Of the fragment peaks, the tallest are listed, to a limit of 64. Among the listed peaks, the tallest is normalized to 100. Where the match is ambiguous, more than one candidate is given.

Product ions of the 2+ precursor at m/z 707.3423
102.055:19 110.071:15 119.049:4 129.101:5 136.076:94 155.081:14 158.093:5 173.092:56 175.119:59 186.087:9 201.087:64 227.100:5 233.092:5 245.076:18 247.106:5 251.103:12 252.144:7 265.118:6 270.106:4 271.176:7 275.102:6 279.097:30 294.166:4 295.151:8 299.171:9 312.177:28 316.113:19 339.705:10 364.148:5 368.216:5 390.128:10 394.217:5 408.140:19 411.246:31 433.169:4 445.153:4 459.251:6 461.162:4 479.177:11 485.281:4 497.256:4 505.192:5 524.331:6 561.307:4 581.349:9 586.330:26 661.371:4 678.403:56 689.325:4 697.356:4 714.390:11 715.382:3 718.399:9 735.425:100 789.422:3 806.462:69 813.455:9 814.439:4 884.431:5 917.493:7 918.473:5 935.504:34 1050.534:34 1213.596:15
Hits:
#1 AEYDEAGPGIVHR, 99%
Calculated monoisotopic mass: 1412.6684 Da; Intensity explained: 85%; Cleavages seen: 11 of 12; Precursor neutral mass: 1412.670 Da
Fragment annotation: [(735.425, "y7"), (136.076, "immonium Y"), (806.462, "y8"), (201.087, "b2"), (175.119, "y1"), (678.403, "y6"), (173.092, "a2"), (935.504, "y9"), (1050.534, "y10"), (411.246, "y3"), (279.097, "int. YD"), (312.177, "y2"), (102.055, "immonium E"), (408.140, "int. EYD"), (316.113, "int. DEA"), (245.076, "int. DE"), (110.071, "immonium H"), (1213.596, "y11"), (155.081, "int. GP"), (251.103, "int. YD-CO"), (479.177, "b4"), (390.128, "int. EYD-H2O"), (339.705, "y6 2+"), (718.399, "y7-NH3"), (581.349, "y5"), (295.151, "y2-NH3"), (917.493, "y9-H2O"), (459.251, "y9-H2O 2+"), (524.331, "y4"), (158.093, "y1-NH3"), (394.217, "y3-NH3"), (364.148, "b3"), (368.216, "y7 2+"), (918.473, "y9-NH3"), (461.162, "b4-H2O"), (294.166, "y2-H2O"), (661.371, "y6-NH3")]

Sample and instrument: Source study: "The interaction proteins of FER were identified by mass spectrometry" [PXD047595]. The sample was taken from Arabidopsis thaliana. The sample: genotype: FER-GFP transgenic; treatment: FER-GFP pull-down. Digested with trypsin. Instrument = Q Exactive Plus; fragmentation = HCD.